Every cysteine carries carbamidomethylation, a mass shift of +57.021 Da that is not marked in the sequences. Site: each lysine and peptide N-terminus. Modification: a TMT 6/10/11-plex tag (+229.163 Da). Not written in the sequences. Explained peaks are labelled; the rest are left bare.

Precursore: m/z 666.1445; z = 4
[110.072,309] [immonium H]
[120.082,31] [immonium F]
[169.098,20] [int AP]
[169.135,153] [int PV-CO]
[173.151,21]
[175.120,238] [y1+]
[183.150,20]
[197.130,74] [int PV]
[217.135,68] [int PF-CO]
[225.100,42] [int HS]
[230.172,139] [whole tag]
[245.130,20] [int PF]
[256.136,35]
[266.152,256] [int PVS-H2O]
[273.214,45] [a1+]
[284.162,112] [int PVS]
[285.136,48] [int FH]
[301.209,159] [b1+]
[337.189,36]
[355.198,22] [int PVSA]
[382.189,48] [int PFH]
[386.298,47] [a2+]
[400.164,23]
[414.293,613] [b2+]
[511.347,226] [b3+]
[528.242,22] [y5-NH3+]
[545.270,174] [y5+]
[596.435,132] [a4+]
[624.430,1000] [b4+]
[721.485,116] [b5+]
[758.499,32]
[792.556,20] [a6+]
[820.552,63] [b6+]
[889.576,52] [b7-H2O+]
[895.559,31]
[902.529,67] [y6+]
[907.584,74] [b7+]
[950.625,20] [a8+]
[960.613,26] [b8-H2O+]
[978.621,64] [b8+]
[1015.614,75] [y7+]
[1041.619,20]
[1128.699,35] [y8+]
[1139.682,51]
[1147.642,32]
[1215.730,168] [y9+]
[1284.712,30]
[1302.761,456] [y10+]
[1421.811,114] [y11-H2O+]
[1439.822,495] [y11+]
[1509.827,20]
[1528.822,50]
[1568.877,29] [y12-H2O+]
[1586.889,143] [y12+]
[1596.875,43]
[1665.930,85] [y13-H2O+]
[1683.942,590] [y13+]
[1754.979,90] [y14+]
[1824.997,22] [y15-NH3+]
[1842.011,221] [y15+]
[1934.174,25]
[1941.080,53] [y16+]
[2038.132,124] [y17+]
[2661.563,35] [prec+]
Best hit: ALPLPVSAPFHSSLLKPASDR
ID confidence: confident
Mods: only the fixed ones
Formula: C117[13C]8H203N29[15N]2O32
Theoretical neutral mass: 2660.5420 Da
Precursor error: +2.6 ppm
Cleavages seen: 17 of 20
Protein: Malonyl CoA-acyl carrier protein transacylase (fabD, Q0K8M0)
Protein positions: 189-209
Organism: Cupriavidus necator
Order not fixed by the main ion series: P17-D20

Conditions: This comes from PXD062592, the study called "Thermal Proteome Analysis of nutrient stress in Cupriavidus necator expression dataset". Origin (species): Cupriavidus necator H16. Recorded for this sample: strain: H16; material: cells. Proteolysis was carried out with trypsin. The data come from Q Exactive. Multiply charged fragments may be listed at their singly charged m/z, since the data were charge-deconvoluted.